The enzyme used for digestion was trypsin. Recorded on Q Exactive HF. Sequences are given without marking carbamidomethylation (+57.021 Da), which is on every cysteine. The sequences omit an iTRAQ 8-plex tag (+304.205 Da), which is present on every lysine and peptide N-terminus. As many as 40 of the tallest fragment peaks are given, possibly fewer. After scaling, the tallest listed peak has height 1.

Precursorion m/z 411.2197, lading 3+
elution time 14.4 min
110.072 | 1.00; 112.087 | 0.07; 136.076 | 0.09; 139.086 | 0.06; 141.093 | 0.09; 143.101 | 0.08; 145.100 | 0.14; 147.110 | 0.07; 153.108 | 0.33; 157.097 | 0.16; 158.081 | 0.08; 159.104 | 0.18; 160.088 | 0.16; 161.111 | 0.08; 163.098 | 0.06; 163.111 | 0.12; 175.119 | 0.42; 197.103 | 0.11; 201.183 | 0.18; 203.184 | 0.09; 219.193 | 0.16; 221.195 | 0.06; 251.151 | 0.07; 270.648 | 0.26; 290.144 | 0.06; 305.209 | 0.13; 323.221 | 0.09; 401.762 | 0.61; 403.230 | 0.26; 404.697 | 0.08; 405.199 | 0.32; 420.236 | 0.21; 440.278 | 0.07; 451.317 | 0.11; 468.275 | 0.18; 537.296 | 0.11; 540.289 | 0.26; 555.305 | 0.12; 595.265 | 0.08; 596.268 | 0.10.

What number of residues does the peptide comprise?
Its length is 7 residues.

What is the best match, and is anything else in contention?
{"YSHHLDR": "very high, 99%"}

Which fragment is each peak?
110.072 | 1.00 Imm-H; 112.087 | 0.07 Imm-R-NH3; 136.076 | 0.09 Imm-Y; 139.086 | 0.06 unknown; 141.093 | 0.09 unknown; 143.101 | 0.08 unknown; 145.100 | 0.14 unknown; 147.110 | 0.07 unknown; 153.108 | 0.33 unknown; 157.097 | 0.16 unknown; 158.081 | 0.08 unknown; 159.104 | 0.18 unknown; 160.088 | 0.16 unknown; 161.111 | 0.08 unknown; 163.098 | 0.06 unknown; 163.111 | 0.12 unknown; 175.119 | 0.42 y1; 197.103 | 0.11 unknown; 201.183 | 0.18 unknown; 203.184 | 0.09 unknown; 219.193 | 0.16 unknown; 221.195 | 0.06 unknown; 251.151 | 0.07 internal-HL; 270.648 | 0.26 y4++; 290.144 | 0.06 y2; 305.209 | 0.13 unknown; 323.221 | 0.09 unknown; 401.762 | 0.61 unknown; 403.230 | 0.26 y3; 404.697 | 0.08 unknown; 405.199 | 0.32 unknown; 420.236 | 0.21 unknown; 440.278 | 0.07 a1; 451.317 | 0.11 unknown; 468.275 | 0.18 b1; 537.296 | 0.11 b2-H2O; 540.289 | 0.26 y4; 555.305 | 0.12 b2; 595.265 | 0.08 unknown; 596.268 | 0.10 unknown.

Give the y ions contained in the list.
y1, y2, y3 and y4.